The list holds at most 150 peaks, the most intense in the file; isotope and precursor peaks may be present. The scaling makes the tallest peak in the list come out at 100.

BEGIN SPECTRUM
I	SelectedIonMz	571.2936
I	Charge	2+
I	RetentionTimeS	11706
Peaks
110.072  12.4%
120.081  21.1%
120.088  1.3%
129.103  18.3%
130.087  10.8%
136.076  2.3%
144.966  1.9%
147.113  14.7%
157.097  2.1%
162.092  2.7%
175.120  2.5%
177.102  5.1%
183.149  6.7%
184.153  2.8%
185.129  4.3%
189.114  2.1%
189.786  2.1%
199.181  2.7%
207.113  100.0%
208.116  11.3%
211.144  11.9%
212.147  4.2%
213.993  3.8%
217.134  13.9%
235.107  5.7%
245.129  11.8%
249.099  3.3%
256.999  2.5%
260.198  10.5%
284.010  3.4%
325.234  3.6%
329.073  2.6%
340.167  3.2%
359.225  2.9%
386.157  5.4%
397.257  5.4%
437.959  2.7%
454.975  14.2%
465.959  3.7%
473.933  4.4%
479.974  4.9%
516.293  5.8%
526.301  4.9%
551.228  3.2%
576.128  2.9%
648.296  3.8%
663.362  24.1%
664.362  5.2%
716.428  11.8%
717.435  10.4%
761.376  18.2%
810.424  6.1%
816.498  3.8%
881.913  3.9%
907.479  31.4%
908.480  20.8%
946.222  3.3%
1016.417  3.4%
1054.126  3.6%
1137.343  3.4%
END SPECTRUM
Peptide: SFPFHEHLK
ID confidence: 99%
Molecular formula: C55H76N14O13 | Precursor error: +0.9 ppm | Species: Homo sapiens | Observed mass: 1140.573 Da
Marked peaks:
m/z 110.072: imm(H)
m/z 120.081: imm(F)
m/z 129.103: y1-H2O
m/z 130.087: y1-NH3
m/z 147.113: y1
m/z 207.113: a2
m/z 208.116: a2 13C
m/z 217.134: internal FP-CO
m/z 235.107: b2
m/z 245.129: internal FP
m/z 260.198: y2
m/z 397.257: y3
m/z 526.301: y4
m/z 663.362: y5
m/z 664.362: y5 13C
m/z 761.376: internal PFHEHL
m/z 810.424: y6
m/z 907.479: y7
m/z 908.480: y7 13C

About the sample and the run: The sample was sourced from Homo sapiens. Sample details: strain: HEK293T; material: cells; method: Q Exactive, data-dependent MS/MS. MS2 fragmentation method: HCD.